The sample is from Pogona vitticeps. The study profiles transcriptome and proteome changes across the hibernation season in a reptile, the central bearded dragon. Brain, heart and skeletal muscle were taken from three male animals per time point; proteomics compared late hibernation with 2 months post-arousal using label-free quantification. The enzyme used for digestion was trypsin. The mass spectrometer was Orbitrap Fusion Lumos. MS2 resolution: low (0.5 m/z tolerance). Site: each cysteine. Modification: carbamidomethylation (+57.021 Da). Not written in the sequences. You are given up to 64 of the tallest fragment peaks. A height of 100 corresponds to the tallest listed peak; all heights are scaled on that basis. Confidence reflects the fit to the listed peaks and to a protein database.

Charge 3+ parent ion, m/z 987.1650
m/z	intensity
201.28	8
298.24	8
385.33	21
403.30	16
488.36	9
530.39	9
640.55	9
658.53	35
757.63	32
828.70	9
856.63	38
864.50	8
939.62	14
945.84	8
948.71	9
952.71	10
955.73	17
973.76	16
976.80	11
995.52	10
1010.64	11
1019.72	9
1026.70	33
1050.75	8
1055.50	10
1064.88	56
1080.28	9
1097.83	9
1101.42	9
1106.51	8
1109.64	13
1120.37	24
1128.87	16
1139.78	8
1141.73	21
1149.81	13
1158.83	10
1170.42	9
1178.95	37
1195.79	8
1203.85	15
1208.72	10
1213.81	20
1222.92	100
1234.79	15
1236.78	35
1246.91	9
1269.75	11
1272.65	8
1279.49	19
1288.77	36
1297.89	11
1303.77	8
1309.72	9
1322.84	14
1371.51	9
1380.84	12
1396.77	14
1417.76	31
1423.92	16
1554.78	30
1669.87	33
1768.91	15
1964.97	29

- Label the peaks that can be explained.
  530.39 is y6 | 658.53 is y8 +GA | 757.63 is y9 +V | 856.63 is y10 +V | 955.73 is y11 +V | 1026.70 is y12 +A | 1141.73 is y13 +D | 1288.77 is y14 +F | 1417.76 is y15 +E | 1554.78 is y16 +H | 1669.87 is y17 +D | 1768.91 is y18 +V | 1964.97 is y20 +PV | 1064.88 is y21^2 +Y | 1128.87 is y22^2 +Q | 1178.95 is y23^2 +T | 1222.92 is y24^2 +S | 1279.49 is y25^2 +I | 1322.84 is y26^2 +S | 1423.92 is y28^2 +SD | 201.28 is b2 +IS | 403.30 is b4 +DS | 995.52 is b9 | 640.55 is y8-H2O | 1170.42 is y23-H2O^2 | 1213.81 is y24-H2O^2 | 1371.51 is y27-H2O^2 | 298.24 is b3-H2O | 385.33 is b4-H2O | 488.36 is a5

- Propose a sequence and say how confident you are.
  ISDSISTQYPVVDHEFDAVVVGAGGAGLR (very high)

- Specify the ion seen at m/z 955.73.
  The m/z 955.73 peak is y11, meaning the last 11 residues (VVVGAGGAGLR), charge 1+.

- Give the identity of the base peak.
  Ion: y24^2. m/z: 1222.92. Corresponds to the last 24 residues (STQYPVVDHEFDAVVVGAGGAGLR), charge 2+.

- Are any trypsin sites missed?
  It has none.